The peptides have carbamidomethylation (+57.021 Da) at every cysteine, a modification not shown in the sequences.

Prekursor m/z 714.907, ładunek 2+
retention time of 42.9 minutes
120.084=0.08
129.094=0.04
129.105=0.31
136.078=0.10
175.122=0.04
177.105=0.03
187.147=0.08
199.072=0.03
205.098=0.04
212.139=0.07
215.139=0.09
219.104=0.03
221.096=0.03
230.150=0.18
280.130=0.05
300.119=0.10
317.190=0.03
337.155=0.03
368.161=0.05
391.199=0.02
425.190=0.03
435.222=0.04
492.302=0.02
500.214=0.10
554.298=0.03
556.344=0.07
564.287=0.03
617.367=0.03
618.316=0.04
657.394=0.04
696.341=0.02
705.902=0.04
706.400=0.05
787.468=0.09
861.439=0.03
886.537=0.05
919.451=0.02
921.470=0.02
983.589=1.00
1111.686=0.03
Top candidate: DTTKPVGLLLSER
P(correct): 99%
Calculated monoisotopic mass: 1427.7984 Da
Intensity explained: 58%
Backbone bonds with an ion: 8 of 12
Protein match: BRCA2 and CDKN1A-interacting protein (BCCIP, Q9P287)
Position in protein: 171-183
Organism: Homo sapiens
Residues the ladder does not order: G7-L8, S11-E12
Identified fragments: y1 at 175.122; b2-18 at 199.072; TK-18 internal at 212.139; TK internal at 230.150; b3-18 at 300.119; y3 at 391.199; y9^2 at 492.302; y10^2 at 556.344; y5 at 617.367; y12^2 at 657.394; precursor-18^2 at 705.902; precursor-17^2 at 706.400; y7 at 787.468; y8 at 886.537; y9 at 983.589; y10 at 1111.686

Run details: The sample analysed here came from Homo sapiens. For these spectra the fragmentation method was HCD.